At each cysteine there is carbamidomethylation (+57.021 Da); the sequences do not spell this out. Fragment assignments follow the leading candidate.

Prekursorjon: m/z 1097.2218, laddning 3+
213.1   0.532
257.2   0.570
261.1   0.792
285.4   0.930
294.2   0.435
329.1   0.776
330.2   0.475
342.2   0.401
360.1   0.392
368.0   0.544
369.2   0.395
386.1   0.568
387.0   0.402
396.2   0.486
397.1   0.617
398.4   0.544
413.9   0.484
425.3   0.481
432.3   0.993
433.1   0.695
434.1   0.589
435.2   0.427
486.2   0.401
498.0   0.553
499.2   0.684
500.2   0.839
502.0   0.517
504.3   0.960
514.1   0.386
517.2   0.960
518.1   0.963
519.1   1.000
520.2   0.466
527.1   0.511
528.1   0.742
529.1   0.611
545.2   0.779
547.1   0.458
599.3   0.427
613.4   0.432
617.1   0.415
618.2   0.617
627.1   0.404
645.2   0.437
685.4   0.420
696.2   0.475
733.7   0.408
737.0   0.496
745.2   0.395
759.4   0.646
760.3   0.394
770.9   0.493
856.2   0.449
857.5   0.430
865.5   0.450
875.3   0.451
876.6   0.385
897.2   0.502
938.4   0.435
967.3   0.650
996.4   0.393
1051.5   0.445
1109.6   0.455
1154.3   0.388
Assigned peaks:
- 504.3: y4
- 967.3: y8
- 618.2: y5
- 213.1: b2
- 1109.6: b10
- 875.3: b17++
- 996.4: b9
Proposed peptide: IVTDFYAGELLSVGANVVGSGSWSFDNPFLK (very likely)
PTMs: none | Elemental formula: C153H225N35O46 | Theoretical neutral mass: 3288.6343 Da | Precursor mass error: +2.8 ppm | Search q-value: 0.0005 | Protein: Iron(3+)-hydroxamate-binding protein YxeB (yxeB, P54941) | Order not shown by the fragments: I1-V2, T3-E9, L11-V17, V18-W23, S24-D26, P28-K31

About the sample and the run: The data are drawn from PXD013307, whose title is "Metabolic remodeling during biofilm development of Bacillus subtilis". Sample species: Bacillus subtilis subsp. subtilis NCIB 3610 = ATCC 6051 = DSM 10. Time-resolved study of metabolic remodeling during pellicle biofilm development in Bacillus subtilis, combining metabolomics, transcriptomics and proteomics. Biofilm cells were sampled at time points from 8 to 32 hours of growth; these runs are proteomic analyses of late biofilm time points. Experimental condition: strain: NCIB 3610; material: pellicle biofilm cells; time: 28 h. Cleaved with trypsin. The spectra were recorded with HCD fragmentation. Fragment m/z values are accurate only to about 0.5.